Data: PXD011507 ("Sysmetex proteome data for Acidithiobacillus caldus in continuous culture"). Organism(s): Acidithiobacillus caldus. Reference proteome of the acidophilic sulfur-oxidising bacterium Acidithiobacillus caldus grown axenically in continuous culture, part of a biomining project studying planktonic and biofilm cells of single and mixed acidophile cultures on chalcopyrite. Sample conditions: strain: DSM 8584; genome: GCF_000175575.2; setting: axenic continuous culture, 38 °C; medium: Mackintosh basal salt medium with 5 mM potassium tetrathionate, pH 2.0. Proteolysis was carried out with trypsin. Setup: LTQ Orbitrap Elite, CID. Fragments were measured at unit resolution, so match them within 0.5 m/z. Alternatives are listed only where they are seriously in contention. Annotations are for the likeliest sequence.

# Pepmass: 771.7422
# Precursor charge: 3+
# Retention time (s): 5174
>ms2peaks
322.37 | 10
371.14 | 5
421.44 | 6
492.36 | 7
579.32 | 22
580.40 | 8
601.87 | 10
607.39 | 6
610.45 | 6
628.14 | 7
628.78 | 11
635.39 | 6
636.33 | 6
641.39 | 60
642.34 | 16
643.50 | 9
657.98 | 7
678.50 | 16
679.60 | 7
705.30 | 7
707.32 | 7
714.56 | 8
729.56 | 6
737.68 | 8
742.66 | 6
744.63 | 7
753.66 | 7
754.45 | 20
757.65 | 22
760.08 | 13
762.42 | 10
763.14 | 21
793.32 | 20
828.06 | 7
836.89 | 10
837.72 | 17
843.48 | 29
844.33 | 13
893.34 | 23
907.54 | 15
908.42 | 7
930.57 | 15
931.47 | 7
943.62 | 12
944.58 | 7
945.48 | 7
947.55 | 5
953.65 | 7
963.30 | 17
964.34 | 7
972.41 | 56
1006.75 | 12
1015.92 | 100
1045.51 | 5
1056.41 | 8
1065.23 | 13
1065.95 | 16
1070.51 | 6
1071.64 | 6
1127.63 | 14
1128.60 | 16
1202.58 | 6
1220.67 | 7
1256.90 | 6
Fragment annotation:
y14²⁺ 757.65
y15²⁺ 793.32
y17²⁺ 893.34
y18²⁺ 943.62
y19²⁺ 972.41
y21²⁺ 1065.23
b7 628.78
b8 729.56
y19-H2O²⁺ 963.30
y21-H2O²⁺ 1056.41
y20²⁺ or b11 1015.92
Suggested sequence: SPVSGTVTATNEDVAKDPGLINK 90%
Modified residues: none; Elemental formula: C98H165N27O37; Error: +8.1 ppm; Explained intensity: 33%; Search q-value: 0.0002; Protein match: Glycine cleavage system H protein (gcvH, A0A1E7YWM3); Neutral mass: 2312.205 Da; Residues whose order the peaks leave open: S1-P2, V3-S4, T10-K23